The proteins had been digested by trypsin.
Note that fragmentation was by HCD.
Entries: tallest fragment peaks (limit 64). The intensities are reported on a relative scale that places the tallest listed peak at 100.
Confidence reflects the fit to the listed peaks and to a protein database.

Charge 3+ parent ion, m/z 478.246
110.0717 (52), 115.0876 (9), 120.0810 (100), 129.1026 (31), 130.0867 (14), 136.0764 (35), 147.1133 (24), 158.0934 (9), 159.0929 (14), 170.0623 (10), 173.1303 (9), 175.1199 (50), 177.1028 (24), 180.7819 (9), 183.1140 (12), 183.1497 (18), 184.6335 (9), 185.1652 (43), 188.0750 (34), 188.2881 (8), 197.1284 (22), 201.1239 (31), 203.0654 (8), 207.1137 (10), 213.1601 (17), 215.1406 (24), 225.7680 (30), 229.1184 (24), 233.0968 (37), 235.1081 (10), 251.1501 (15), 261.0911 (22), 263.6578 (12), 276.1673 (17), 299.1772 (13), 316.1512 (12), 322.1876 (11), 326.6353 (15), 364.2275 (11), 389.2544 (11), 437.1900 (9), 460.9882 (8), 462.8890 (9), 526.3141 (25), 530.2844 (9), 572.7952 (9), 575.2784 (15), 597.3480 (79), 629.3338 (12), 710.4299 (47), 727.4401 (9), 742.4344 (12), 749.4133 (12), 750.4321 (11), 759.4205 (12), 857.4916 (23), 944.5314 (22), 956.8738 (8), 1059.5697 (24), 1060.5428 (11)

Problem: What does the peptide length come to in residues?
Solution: 12 residues long.

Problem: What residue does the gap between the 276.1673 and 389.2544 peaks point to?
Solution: Peak-to-peak difference 113.0871; matches leucine or isoleucine (L/I), residue mass 113.0841.

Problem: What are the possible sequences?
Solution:
#1 MELDSFIAHITR - 99%

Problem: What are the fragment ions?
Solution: 120.0810 immonium F; 597.3480 y5; 110.0717 immonium H; 175.1199 y1; 710.4299 y6; 233.0968 a2; 201.1239 internal LD-CO; 526.3141 y4; 229.1184 internal LD; 215.1406 internal IT; 1059.5697 y9; 857.4916 y7; 944.5314 y8; 197.1284 internal IT-H2O; 261.0911 b2; 276.1673 y2; 251.1501 internal HI; 299.1772 y5^2; 316.1512 internal LDS; 263.6578 y4^2; 389.2544 y3; 322.1876 internal IAH; 207.1137 internal SF-CO; 235.1081 internal SF; 158.0934 y1-NH3; 530.2844 y9^2; 203.0654 internal DS

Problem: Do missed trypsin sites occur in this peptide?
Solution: Count: 0.

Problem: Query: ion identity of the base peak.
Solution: That's immonium F at m/z 120.0810, in other words the immonium ion of phenylalanine.

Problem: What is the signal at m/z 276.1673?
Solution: m/z 276.1673 = y2; the last 2 residues (TR), charge 1+.

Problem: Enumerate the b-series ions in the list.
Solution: b2.